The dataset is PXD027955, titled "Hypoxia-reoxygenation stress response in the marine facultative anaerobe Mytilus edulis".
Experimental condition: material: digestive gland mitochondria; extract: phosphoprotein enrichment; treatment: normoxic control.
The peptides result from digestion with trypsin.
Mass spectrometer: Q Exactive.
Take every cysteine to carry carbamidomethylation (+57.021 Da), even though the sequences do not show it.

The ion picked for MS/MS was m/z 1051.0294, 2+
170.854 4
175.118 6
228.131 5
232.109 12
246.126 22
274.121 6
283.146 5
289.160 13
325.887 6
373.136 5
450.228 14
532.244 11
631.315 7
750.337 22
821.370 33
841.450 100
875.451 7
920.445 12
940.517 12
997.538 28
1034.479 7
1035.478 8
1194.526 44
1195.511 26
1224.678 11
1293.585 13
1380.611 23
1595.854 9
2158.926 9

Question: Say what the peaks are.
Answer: 175.118 (y1 +R); 289.160 (y3 +GG); 532.244 (y5 +QD); 631.315 (y6 +V); 841.450 (y8 +PI); 940.517 (y9 +V); 997.538 (y10 +G); 274.121 (b2 +CI); 246.126 (a2); 228.131 (NL internal)

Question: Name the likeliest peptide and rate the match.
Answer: CIITNM[+15.9949]QNLGVPIVQDGGR
Estimated confidence: 99%

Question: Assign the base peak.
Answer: It is y8 at m/z 841.450: the last 8 residues (PIVQDGGR), charge 1+.